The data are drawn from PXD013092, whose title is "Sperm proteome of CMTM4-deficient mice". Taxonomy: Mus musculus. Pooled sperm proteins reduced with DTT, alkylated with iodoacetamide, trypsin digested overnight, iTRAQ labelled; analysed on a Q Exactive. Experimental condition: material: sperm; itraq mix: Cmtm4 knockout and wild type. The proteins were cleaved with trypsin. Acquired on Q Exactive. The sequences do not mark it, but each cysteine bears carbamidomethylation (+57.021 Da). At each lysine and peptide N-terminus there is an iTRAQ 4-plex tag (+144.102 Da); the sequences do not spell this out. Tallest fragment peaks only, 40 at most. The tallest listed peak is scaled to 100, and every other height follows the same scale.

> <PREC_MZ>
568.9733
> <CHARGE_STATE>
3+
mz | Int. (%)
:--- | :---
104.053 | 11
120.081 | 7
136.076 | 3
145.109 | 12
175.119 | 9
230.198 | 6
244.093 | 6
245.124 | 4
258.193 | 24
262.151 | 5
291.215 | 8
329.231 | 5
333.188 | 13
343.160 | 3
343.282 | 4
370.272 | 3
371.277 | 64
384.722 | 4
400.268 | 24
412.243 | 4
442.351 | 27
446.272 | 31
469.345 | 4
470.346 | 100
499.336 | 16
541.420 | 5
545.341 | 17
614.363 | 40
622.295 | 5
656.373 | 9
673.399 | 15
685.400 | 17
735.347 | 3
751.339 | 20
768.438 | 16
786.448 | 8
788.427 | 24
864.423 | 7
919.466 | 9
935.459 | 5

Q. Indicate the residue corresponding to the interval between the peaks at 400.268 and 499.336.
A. The observed gap, 99.068, agrees with the residue mass of valine (V), 99.068.

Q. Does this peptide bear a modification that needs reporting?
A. Yes. Present: deamidation on N9.

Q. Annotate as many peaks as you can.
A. 104.053 [imm M]; 145.109 [tag ion]; 175.119 [y1]; 230.198 [a1]; 244.093 [internal N[Deamidated]Q]; 245.124 [y2-NH3]; 258.193 [b1]; 262.151 [y2]; 329.231 [b2]; 333.188 [y3]; 343.160 [internal N[Deamidated]QV]; 400.268 [b3]; 446.272 [y4]; 499.336 [b4]; 545.341 [y5]; 614.363 [b5]; 656.373 [y6-NH3]; 673.399 [y6]; 685.400 [b6]; 768.438 [b7-H2O]; 786.448 [b7]; 788.427 [y7]; 919.466 [y8]

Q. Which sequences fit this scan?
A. {"LAAVDATMN[Deamidated]QVLASR": "99%"}

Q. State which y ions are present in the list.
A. y1, y2, y3, y4, y5, y6, y7 and y8.